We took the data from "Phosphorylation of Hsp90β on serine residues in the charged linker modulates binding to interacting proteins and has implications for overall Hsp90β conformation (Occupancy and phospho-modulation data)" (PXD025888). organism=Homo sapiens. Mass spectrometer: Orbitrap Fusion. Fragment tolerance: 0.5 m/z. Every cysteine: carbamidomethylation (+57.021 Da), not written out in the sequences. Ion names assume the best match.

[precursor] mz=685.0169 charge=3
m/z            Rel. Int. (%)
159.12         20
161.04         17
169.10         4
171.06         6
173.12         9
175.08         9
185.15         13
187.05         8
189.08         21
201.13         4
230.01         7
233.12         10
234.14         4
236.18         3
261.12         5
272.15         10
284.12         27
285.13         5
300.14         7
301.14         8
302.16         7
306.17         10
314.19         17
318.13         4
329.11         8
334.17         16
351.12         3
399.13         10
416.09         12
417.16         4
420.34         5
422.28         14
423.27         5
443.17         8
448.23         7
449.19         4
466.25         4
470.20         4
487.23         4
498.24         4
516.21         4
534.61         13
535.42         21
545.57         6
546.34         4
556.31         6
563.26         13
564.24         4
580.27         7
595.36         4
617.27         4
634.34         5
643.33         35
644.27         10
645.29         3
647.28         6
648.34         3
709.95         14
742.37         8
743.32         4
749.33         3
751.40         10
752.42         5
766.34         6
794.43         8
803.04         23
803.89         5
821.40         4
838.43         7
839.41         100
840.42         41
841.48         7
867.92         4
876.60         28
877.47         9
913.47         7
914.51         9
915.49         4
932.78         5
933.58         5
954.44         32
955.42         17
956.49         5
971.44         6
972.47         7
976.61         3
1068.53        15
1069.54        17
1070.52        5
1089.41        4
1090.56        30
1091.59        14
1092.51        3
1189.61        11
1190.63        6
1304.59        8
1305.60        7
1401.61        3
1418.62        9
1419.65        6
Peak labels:
185.15,y1
314.19,y2
443.17,y3
556.31,y4
643.33,y5
742.37,y6
839.41,y7
954.44,y8
1090.56,y9
1189.61,y10
595.36,y10^2
1304.59,y11
1418.62,y12
709.95,y12^2
803.04,y13^2
876.60,y14^2
976.61,y16^2
189.08,b2
821.40,y7-18
171.06,b2-18
284.12,b3-18
617.27,b5-18
161.04,a2
159.12,imm. W
644.27,y5+i
743.32,y6+i
840.42,y7+i
955.42,y8+i
1091.59,y9+i
1190.63,y10+i
1305.60,y11+i
1419.65,y12+i
ID: TSIFWNDVK(+8.01)DPVSIEER(+10.01)
Est. probability: 99%
PTMs: a heavy SILAC label on K9 and a heavy SILAC label on R17 | Molecular formula: C79[13C]12H139N17[15N]6O30 | Calculated mass: 2052.0283 Da | Error: +0.3 ppm | Share of listed intensity explained: 54% | Bonds covered: 16 of 16 | Measured neutral mass: 2052.029 Da